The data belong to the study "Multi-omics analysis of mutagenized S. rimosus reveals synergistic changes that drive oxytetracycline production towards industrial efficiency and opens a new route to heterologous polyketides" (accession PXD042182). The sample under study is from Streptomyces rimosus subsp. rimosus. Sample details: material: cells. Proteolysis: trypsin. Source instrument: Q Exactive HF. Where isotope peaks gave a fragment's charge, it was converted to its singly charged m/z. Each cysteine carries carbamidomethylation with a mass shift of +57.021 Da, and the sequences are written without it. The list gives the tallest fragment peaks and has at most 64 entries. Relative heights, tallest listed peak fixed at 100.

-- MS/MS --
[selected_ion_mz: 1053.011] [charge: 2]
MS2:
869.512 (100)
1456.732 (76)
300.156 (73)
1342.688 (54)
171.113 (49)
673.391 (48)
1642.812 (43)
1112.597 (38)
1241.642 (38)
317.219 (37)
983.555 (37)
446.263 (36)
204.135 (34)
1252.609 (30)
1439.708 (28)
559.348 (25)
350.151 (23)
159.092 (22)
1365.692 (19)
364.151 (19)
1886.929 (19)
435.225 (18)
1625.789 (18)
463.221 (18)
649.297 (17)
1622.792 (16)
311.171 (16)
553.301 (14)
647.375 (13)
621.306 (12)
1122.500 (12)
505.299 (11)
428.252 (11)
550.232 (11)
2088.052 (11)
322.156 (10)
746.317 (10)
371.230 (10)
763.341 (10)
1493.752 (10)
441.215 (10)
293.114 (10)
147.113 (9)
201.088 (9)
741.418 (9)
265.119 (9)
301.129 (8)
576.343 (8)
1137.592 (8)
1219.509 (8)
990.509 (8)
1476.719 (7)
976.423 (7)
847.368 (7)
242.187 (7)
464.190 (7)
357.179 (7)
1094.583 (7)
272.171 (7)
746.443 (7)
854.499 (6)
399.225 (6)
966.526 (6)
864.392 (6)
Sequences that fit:
#1 VAEYWNTEENPVNLELGK - high, 99%
Monoisotopic mass: 2104.0113 Da | Bond coverage: 15 of 17 | Measured neutral mass: 2104.007 Da | Residues the ladder does not order: V1-A2, P11-V12
Fragment matches: [(147.113, "y1"), (204.135, "y2"), (317.219, "y3"), (446.263, "y4"), (559.348, "y5"), (673.391, "y6"), (869.512, "y8"), (983.555, "y9"), (1112.597, "y10"), (1241.642, "y11"), (1342.688, "y12"), (1456.732, "y13"), (1642.812, "y14"), (171.113, "b2"), (300.156, "b3"), (463.221, "b4"), (649.297, "b5"), (763.341, "b6"), (864.392, "b7"), (428.252, "y4-H2O"), (966.526, "y9-NH3"), (1094.583, "y10-H2O"), (1439.708, "y13-NH3"), (1625.789, "y14-NH3"), (746.317, "b6-NH3"), (847.368, "b7-NH3"), (435.225, "a4"), (621.306, "a5"), (201.088, "internal AE"), (265.119, "internal EY-CO"), (293.114, "internal EY"), (301.129, "internal WN"), (311.171, "internal NPV"), (322.156, "internal YW-CO"), (350.151, "internal YW"), (357.179, "internal NLE"), (364.151, "internal AEY"), (550.232, "internal AEYW"), (553.301, "internal PVNLE"), (159.092, "imm. W")]